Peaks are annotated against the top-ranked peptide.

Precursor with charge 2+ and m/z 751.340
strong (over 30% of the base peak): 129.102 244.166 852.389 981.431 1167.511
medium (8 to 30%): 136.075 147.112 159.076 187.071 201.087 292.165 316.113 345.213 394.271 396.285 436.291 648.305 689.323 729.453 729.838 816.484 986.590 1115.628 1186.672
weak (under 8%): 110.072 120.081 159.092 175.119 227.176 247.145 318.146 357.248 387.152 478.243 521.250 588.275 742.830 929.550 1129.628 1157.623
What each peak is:
y8 1167.51
y7 981.43
y6 852.39
y9++ 648.31
y5 689.32
immonium Y 136.08
immonium W 159.09
b3 521.25
y4 588.28
b2-NH3 318.15
precursor-NH3++ 742.83
y1 175.12
Best match: (+43.01)-YKWEYTYYSR (secure)
Molecular formula: C72H92N16O20 | Explained intensity: 38% | Protein: E3 ubiquitin-protein ligase Topors (TOPORS, Q9NS56) | Position in protein: 700-709

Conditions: Sample from Homo sapiens. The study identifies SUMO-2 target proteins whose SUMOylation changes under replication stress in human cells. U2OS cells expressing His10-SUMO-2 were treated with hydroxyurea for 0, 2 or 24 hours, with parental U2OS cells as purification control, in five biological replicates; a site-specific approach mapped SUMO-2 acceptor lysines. Sample details: strain: U2OS; treatment: hydroxyurea; time: 24 h; extract: His10-SUMO-2 conjugate purification (denaturing). Cleaved with trypsin. Method used for fragmentation: HCD.